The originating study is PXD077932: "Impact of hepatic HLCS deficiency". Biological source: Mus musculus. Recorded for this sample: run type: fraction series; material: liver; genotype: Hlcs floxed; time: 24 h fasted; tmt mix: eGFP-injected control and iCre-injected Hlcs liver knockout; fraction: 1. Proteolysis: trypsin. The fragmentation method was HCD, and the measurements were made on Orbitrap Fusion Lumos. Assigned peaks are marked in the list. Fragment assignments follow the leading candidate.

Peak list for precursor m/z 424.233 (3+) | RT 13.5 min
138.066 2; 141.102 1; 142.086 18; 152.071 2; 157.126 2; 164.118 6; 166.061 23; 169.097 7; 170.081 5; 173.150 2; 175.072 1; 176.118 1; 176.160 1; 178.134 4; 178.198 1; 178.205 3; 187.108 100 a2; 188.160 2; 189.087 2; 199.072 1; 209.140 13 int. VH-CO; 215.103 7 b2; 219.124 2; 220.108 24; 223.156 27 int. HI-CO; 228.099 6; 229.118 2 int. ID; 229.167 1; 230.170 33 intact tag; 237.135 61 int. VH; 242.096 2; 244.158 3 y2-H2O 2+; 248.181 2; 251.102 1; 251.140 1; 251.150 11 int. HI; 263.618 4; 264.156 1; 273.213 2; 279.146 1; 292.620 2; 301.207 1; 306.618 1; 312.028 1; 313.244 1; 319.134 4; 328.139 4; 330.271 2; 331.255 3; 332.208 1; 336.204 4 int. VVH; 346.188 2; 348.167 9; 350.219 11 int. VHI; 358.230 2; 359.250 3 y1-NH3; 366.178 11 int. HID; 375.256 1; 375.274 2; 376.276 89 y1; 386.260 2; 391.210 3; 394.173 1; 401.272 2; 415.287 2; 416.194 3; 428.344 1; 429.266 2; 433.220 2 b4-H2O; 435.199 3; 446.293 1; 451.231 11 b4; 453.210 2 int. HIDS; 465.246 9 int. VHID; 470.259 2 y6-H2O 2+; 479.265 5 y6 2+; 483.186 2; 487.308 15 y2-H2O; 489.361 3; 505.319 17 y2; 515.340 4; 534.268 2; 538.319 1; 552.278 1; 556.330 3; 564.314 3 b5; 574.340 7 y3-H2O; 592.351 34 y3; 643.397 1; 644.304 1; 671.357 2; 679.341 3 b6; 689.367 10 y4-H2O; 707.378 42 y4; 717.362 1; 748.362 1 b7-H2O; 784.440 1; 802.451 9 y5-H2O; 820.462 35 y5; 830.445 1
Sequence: DVVHIDSEK[TMT6plex]
Match confidence: 99%
Also possible: none close
Modified residues: a TMT 6/10/11-plex tag on K9
Molecular formula: C52[13C]4H92N13[15N]O19
Theoretical neutral mass: 1269.6768 Da
Backbone bonds with an ion: 7 of 8
Species: Mus musculus
Order taken from the database: D1-V2